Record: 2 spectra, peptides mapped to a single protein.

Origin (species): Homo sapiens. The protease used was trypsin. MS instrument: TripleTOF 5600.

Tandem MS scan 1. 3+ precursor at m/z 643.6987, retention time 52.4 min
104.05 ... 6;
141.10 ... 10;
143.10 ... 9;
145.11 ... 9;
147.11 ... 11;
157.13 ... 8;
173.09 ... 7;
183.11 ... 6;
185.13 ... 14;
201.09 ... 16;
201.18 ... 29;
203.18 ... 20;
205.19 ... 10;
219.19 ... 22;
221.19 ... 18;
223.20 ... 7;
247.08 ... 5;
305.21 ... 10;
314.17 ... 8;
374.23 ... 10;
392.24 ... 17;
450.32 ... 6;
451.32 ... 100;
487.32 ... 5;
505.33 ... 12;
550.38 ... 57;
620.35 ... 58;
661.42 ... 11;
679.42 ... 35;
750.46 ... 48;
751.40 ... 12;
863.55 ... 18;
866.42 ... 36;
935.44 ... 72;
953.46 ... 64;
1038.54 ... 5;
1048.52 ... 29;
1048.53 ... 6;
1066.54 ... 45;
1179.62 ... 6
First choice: (+304.21)-SLDMDSIIAEVK(+304.21), probability 99%
Identified fragments:
- 451.32: y1
- 935.44: b6-18
- 953.46: b6
- 620.35: b3
- 550.38: y2
- 750.46: y4
- 1066.54: b7
- 866.42: b5
- 679.42: y3
- 863.55: y5
- 392.24: b1
- 201.09: AE internal
- 185.13: IA internal
- 751.40: b4
- 505.33: b2
- 661.42: y3-18
- 305.21: tag ion
- 157.13: IA-28 internal
- 314.17: IAE internal
- 173.09: AE-28 internal
- 1179.62: b8
- 1048.53: b7-18
- 104.05: M immonium
- 1038.54: a7
- 247.08: DM internal
- 487.32: b2-18

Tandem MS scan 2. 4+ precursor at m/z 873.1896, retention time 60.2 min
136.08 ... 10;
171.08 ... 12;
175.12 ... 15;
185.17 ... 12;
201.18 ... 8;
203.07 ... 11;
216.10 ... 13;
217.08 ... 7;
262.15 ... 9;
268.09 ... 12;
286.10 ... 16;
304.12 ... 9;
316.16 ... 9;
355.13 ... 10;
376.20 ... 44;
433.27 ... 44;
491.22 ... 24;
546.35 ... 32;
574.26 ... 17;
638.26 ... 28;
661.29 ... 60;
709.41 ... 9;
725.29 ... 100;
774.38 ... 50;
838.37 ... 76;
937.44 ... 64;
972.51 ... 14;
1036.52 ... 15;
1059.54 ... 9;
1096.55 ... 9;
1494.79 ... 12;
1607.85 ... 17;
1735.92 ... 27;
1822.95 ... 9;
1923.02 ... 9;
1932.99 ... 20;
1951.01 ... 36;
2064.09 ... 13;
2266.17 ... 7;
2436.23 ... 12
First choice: (+304.21)-QLYEEEIRELQSQISDTSVVLSM(+15.99)DNSR, probability 99%
Identified fragments:
- 725.29: y6
- 838.37: y7
- 937.44: y8
- 661.29: y6-64
- 774.38: y7-64
- 376.20: y3
- 433.27: b1
- 1951.01: b13
- 546.35: b2
- 638.26: y5
- 1735.92: b11
- 491.22: y4
- 1932.99: b13-18
- 574.26: y5-64
- 1607.85: b10
- 286.10: SDT-18 internal
- 175.12: y1
- 1036.52: y9
- 972.51: y9-64
- 216.10: QS internal
- 2064.09: b14
- 2436.23: b18-18
- 1494.79: b9
- 203.07: SD internal
- 136.08: Y immonium
- 262.15: y2
- 709.41: b3
- 1822.95: b12
- 1059.54: y10-64
- 304.12: SDT internal
- 1923.02: a13
- 1096.55: b6
- 217.08: DT internal
- 2266.17: b16

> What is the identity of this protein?
Keratin, type II cytoskeletal 8 (KRT8, P05787).

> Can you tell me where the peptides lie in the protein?
QLYEEEIRELQSQISDTSVVLSMDNSR (226-252), SLDMDSIIAEVK (253-264).

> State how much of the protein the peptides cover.
8% of the protein: 39 of 483 residues.